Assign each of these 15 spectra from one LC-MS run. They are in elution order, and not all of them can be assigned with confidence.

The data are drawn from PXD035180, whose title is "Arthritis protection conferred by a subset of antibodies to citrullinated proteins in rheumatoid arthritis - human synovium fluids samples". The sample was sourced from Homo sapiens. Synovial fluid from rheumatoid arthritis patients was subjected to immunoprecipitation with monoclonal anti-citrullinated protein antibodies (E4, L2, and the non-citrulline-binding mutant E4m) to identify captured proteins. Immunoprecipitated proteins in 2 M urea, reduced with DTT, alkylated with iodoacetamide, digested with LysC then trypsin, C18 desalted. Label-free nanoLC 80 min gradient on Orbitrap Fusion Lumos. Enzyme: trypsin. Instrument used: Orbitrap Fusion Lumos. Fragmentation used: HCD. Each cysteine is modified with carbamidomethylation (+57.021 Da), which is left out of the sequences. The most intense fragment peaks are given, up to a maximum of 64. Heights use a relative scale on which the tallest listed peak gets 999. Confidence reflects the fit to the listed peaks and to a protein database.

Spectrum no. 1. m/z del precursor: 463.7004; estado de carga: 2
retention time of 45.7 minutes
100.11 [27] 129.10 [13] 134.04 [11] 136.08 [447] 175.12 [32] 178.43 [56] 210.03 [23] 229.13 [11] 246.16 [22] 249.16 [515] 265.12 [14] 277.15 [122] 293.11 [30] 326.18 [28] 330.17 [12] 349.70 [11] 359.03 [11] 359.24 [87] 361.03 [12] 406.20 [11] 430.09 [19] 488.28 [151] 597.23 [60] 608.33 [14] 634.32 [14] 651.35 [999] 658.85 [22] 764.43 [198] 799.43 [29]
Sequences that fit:
1. M(+15.99)TSNFPVD, probability 0.30
Assigned peaks: y1 (134.04), y3 (330.17), b5 (597.23)

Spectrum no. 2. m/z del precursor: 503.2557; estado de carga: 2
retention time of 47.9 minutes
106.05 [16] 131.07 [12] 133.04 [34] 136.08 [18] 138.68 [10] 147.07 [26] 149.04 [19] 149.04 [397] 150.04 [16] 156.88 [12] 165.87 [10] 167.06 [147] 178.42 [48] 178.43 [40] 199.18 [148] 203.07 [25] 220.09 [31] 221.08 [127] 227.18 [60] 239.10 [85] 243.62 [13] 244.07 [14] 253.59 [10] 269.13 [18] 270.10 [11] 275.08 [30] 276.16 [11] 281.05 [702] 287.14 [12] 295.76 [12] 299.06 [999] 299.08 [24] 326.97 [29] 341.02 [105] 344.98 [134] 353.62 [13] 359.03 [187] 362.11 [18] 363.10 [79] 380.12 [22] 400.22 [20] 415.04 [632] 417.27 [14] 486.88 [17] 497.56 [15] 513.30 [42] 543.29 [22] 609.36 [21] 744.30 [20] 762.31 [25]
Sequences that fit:
1. LIANTLCNS, probability 0.85
Assigned peaks: y1 (106.05), y2 (220.09), y3 (380.12), b2 (227.18), b5 (513.30), y2-NH3 (203.07), y3-H2O (362.11), y3-NH3 (363.10), y7-NH3 (762.31), b6-NH3 (609.36), a2 (199.18), imm C(cam) (133.04)

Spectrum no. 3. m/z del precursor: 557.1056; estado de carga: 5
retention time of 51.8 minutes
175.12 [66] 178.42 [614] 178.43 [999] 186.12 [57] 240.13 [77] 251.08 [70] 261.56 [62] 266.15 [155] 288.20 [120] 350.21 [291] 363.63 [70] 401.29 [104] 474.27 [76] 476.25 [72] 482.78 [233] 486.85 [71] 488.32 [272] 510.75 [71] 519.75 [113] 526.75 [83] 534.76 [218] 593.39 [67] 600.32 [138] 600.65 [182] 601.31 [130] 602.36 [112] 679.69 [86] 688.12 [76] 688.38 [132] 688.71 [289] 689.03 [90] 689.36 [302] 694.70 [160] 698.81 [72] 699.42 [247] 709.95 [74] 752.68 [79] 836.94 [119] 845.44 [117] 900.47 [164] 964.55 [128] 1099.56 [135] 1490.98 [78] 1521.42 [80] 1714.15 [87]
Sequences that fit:
1. QKFQSVFTVTRQTHQPPAPNSLIR with an M+1 precursor, probability 0.90
Assigned peaks: y1 (175.12), y2 (288.20), y3 (401.29), y4 (488.32), y5 (602.36), y6 (699.42), y6^2 (350.21), y9 (964.55), y9^2 (482.78), y18^3 (688.38), b18^3 (694.70), y9-NH3^2 (474.27), b2-NH3 (240.13), b5-H2O (601.31), b15-NH3^2 (900.47), int(PPA) (266.15), y18^3 13C (688.71)

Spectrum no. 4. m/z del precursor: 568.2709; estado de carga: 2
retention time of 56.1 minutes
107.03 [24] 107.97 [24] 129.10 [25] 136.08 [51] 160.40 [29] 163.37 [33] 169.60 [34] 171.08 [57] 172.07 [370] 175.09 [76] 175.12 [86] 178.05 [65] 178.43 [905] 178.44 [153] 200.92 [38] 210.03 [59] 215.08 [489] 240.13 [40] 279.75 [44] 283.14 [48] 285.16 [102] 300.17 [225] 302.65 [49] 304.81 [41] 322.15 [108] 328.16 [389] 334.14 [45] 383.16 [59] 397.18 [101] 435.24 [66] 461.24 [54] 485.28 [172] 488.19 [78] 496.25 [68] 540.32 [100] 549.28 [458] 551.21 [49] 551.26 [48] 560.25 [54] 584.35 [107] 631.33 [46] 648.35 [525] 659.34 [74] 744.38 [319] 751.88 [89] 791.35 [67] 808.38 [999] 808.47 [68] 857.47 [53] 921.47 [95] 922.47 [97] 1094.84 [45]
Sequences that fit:
1. (+43.01)-GNLCVNLM(+15.99)R, probability 0.90
Assigned peaks: y1 (175.12), y2 (322.15), y3 (435.24), y4 (549.28), y5 (648.35), y6 (808.38), y7 (921.47), y7^2 (461.24), b2 (215.08), b3 (328.16), b4 (488.19), y4-CH4SO (485.28), y5-CH4SO (584.35), y5-NH3 (631.33), y6-CH4SO (744.38), y6-NH3 (791.35), y7-CH4SO (857.47), a3 (300.17), y7 13C (922.47)

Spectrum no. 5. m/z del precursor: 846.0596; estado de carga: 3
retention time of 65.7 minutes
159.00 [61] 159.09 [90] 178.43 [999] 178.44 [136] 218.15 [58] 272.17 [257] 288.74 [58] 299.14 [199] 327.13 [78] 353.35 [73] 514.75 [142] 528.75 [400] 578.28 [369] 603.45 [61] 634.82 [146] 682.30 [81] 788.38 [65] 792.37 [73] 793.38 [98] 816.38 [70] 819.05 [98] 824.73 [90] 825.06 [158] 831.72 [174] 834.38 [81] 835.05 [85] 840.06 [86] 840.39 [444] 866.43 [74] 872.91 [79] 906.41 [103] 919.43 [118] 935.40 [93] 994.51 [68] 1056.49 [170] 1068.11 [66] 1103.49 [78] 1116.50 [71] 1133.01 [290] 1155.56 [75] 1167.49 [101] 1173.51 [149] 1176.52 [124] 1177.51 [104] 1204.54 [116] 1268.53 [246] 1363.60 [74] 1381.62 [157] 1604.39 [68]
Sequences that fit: unknown

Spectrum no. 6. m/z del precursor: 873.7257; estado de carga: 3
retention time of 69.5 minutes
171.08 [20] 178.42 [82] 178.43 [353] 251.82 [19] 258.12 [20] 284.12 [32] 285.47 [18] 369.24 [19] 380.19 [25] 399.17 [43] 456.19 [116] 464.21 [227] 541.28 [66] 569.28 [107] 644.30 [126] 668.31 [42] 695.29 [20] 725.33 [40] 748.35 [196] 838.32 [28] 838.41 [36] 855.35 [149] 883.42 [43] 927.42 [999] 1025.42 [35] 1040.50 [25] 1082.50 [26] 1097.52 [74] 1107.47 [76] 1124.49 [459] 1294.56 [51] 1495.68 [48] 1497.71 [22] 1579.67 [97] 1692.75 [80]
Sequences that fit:
1. NGPM(+31.99)GPPGMPGVPGPM(+15.99)GIPGEPGEEGR, probability 0.15
2. NGPMGPPGM(+31.99)PGVPGPM(+15.99)GIPGEPGEEGR, probability 0.15
3. NGPM(+31.99)GPPGMPGVP(+15.99)GPMGIPGEPGEEGR, probability 0.10
The peaks do not settle the modification site.
Assigned peaks (best match): y6 (644.30), y9 (927.42), y9^2 (464.21), y10 (1040.50), y11 (1097.52), y15 (1495.68), y15^2 (748.35), b11 (1025.42), b12 (1124.49), b17 (1579.67), b18 (1692.75), b12-NH3 (1107.47), int(PGE) (284.12), int(PGPM(+15.99)) (399.17), int(PGPM(+15.99)G) (456.19), int(PGPM(+15.99)GI) (569.28)

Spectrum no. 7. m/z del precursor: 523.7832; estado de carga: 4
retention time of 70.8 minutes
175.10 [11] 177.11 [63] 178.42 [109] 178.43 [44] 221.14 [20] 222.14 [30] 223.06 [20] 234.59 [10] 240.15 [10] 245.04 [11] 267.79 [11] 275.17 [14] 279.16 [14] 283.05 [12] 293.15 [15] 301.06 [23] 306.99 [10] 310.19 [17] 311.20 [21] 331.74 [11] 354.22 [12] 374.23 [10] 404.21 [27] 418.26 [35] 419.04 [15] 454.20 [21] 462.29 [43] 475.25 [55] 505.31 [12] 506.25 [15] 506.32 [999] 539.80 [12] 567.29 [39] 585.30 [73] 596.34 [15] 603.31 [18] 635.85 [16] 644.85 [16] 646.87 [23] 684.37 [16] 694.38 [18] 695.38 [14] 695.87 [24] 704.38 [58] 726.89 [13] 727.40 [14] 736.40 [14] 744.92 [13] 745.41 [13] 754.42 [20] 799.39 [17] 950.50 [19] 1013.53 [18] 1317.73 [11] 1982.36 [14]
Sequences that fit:
1. EDRALVDTLKFVTQAEGAK with an M+1 precursor, probability 0.99
Assigned peaks: y3 (275.17), y4 (404.21), y5 (475.25), y6 (603.31), y9 (950.50), y10^2 (539.80), y11^2 (596.34), y12^2 (646.87), y13^2 (704.38), b5 (585.30), b5^2 (293.15), b6 (684.37), b7 (799.39), b9 (1013.53), b11^2 (644.85), b12^2 (694.38), b13^2 (744.92), y13-H2O^2 (695.38), y13-NH3^2 (695.87), y14-NH3^2 (745.41), b4-H2O (454.20), b5-H2O (567.29), b11-H2O^2 (635.85), b13-NH3^2 (736.40)

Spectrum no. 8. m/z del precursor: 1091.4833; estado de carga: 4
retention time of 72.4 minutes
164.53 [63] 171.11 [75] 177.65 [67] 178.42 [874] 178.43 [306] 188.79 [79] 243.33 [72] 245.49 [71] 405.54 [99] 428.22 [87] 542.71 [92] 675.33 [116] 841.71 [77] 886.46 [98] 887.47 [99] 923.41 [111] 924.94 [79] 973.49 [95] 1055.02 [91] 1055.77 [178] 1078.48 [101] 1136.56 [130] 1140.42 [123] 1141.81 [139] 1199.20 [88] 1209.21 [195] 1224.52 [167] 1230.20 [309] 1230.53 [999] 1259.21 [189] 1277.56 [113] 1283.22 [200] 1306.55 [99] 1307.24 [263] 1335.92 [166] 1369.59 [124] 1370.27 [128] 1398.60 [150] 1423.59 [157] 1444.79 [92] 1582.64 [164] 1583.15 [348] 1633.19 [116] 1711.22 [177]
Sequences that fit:
1. GISTSAASPAVGTVGMDM(+31.99)DEDDDFSKWNFYYSPQSSPDKK, probability 0.15
2. GISTSAASPAVGTVGM(+31.99)DMDEDDDFSKWNFYYSPQSSPDKK, probability 0.10
3. GISTSAASPAVGTVGMDMDEDDDFSKW(+31.99)NFYYSPQSSPDKK, probability 0.10
The peaks do not settle the modification site.
Assigned peaks (best match): y8 (886.46), y9 (973.49), y10 (1136.56), y17^2 (1055.02), y26^2 (1582.64), y29^2 (1711.22), y32^3 (1230.20), y33^3 (1259.21), y35^3 (1306.55), b2 (171.11), b8 (675.33), b5-H2O (428.22), y8 13C (887.47), y32^3 13C (1230.53), y26^2 13C (1583.15)

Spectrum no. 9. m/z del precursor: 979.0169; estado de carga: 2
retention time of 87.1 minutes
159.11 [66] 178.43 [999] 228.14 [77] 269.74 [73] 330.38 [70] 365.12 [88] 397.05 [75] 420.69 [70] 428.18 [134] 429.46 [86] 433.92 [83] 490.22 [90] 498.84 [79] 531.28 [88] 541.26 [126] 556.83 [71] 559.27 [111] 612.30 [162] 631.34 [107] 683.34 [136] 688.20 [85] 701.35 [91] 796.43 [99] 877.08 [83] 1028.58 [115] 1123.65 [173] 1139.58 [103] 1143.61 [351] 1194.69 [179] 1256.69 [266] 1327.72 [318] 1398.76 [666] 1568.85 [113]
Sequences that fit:
1. SVSDGIAALDLNAVANKIAD, probability 0.90
Assigned peaks: y6 (631.34), y10 (1028.58), y11 (1143.61), y12 (1256.69), y13 (1327.72), y14 (1398.76), b6 (559.27), b8 (701.35), b5-H2O (428.18), b6-H2O (541.26), b7-H2O (612.30), b8-H2O (683.34), b9-H2O (796.43), a2 (159.11), a6 (531.28), int(LN) (228.14)

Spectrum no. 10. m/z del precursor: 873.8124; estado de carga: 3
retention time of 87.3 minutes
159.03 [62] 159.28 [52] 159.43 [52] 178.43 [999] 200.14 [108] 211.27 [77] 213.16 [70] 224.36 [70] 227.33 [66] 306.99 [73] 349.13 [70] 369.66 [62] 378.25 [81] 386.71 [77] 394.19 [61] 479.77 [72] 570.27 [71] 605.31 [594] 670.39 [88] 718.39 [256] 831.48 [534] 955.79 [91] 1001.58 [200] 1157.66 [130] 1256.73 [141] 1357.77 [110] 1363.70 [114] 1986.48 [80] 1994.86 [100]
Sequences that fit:
1. LVAKPSVSVEFVTNM(+15.99)GIIIPDFAR, probability 0.90
Assigned peaks: y5 (605.31), y6 (718.39), y7 (831.48), y9 (1001.58), y12 (1363.70), b2 (213.16), b11 (1157.66), b12 (1256.73), b13 (1357.77), b13-H2O^2 (670.39), int(AK) (200.14)

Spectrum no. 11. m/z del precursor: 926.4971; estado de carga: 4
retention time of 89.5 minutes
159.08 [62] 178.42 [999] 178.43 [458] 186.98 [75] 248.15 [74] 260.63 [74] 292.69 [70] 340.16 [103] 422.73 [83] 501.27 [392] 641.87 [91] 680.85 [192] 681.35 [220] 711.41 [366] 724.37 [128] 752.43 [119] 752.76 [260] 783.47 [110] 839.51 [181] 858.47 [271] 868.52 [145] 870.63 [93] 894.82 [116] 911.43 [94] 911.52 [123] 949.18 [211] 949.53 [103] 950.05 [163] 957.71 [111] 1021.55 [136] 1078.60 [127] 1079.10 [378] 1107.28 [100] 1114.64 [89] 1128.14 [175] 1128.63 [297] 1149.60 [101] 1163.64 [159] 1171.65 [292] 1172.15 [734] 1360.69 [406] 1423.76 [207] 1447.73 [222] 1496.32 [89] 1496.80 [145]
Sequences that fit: no reliable match

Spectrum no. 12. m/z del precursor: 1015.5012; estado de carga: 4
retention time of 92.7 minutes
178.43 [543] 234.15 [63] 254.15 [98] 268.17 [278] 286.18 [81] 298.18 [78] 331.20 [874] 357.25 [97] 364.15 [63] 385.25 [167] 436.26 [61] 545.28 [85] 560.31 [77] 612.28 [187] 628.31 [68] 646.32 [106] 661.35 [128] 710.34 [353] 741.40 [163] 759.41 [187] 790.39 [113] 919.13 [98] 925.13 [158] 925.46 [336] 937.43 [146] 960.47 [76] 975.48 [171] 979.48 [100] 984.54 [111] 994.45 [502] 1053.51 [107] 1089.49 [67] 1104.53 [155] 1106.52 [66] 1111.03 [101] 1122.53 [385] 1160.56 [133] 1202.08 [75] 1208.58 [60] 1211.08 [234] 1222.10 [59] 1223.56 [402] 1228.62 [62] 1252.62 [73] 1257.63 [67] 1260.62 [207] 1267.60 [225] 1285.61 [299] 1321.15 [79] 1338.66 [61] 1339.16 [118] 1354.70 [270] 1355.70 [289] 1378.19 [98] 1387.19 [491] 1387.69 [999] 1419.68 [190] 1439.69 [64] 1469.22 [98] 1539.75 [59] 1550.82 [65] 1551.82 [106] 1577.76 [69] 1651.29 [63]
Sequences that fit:
1. ATLVCTITDFYPGVVTVDWKVDGTPVTQGM(+15.99)ETTQPSK with an M+1 precursor, probability 0.99
Assigned peaks: y2 (234.15), y3 (331.20), y5 (560.31), y6 (661.35), y7 (790.39), y8 (937.43), y9 (994.45), y11 (1223.56), y11^2 (612.28), y13 (1419.68), y13^2 (710.34), y15 (1577.76), y18^2 (960.47), y19^2 (1053.51), y20^2 (1111.03), y21^2 (1160.56), y22^2 (1211.08), y23^2 (1260.62), y25^2 (1338.66), y26^2 (1387.19), y26^3 (925.13), y27^3 (979.48), b3 (286.18), b4 (385.25), b5 (545.28), b6 (646.32), b7 (759.41), b9 (975.48), b11 (1285.61), b13 (1439.69), y22-H2O^2 (1202.08), y23-CH4SO^2 (1228.62), y26-H2O^2 (1378.19), b3-H2O (268.17), b6-H2O (628.31), b7-H2O (741.40), b10-H2O (1104.53), b11-H2O (1267.60), a4 (357.25), int(PGV) (254.15), int(TPV) (298.18), int(TDF) (364.15), y26^3 13C (925.46), y25^2 13C (1339.16), y26^2 13C (1387.69)

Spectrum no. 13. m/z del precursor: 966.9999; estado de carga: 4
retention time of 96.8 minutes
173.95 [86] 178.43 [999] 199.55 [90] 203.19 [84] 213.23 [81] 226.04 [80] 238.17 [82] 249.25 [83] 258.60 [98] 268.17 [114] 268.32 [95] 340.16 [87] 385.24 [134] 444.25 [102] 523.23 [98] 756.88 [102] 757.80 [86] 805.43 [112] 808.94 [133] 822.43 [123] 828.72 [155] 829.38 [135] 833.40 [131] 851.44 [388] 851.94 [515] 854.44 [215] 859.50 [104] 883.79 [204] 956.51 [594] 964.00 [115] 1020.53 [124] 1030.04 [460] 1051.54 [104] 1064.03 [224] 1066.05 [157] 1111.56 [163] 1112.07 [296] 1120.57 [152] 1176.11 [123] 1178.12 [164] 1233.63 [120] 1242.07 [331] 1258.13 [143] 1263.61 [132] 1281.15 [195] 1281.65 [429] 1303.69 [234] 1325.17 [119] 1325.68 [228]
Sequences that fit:
1. LEGLLLGYGSNVSPNQYFPLPAEGKFTEAIVDAEPK with an M+1 precursor, probability 0.55
Assigned peaks: y4 (444.25), y16^2 (851.44), y18^2 (956.51), y19^2 (1030.04), y23^2 (1281.15), y23^3 (854.44), b8 (859.50), b13 (1303.69), int(PNQ) (340.16), y16^2 13C (851.94), y23^2 13C (1281.65)

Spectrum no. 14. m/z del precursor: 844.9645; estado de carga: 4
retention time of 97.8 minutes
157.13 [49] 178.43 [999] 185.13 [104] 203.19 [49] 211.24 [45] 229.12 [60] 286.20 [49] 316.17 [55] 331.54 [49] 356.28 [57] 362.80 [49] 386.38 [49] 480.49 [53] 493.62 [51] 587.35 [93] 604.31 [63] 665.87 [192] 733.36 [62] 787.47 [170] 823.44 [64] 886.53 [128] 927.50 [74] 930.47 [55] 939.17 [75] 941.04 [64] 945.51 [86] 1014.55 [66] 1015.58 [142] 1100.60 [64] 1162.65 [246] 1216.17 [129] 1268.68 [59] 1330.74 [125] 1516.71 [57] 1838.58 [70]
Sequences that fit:
1. ALVEQGFTVPEIKTILGTM(+15.99)PAFEVSLQALQK with an M+2 precursor, probability 0.90
Assigned peaks: y5 (587.35), y7 (787.47), y8 (886.53), y9 (1015.58), y10 (1162.65), y12 (1330.74), y12^2 (665.87), b2 (185.13), b9 (945.51), b9-H2O (927.50), b19-NH3^2 (1014.55), a2 (157.13), int(VE) (229.12), int(PAF) (316.17)

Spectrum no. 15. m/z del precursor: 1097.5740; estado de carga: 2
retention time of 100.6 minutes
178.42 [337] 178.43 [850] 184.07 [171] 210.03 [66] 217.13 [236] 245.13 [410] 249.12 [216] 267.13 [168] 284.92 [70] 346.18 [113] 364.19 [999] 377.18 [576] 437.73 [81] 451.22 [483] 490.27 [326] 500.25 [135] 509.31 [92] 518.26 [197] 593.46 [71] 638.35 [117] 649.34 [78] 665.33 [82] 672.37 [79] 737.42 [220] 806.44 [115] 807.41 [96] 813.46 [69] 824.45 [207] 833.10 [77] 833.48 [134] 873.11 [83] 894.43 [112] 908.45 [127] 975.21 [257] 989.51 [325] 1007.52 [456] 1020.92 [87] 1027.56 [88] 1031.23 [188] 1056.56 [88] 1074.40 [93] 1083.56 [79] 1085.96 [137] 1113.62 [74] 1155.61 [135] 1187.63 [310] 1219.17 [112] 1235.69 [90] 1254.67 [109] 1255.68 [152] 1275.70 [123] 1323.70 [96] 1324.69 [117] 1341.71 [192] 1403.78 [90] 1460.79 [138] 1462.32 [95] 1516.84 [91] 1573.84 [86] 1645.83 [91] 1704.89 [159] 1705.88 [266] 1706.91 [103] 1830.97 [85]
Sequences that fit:
1. TFQIPGYTVPVVNVEVSPFT, probability 0.90
Assigned peaks: y2 (267.13), y3 (364.19), y4 (451.22), y11 (1187.63), y16 (1704.89), b2 (249.12), b3 (377.18), b4 (490.27), b8 (908.45), b9 (1007.52), b17 (1830.97), y3-H2O (346.18), b9-H2O (989.51), int(PVVNV) (509.31), int(PGYTV) (518.26), int(PVVNVE) (638.35), y16 13C (1705.88)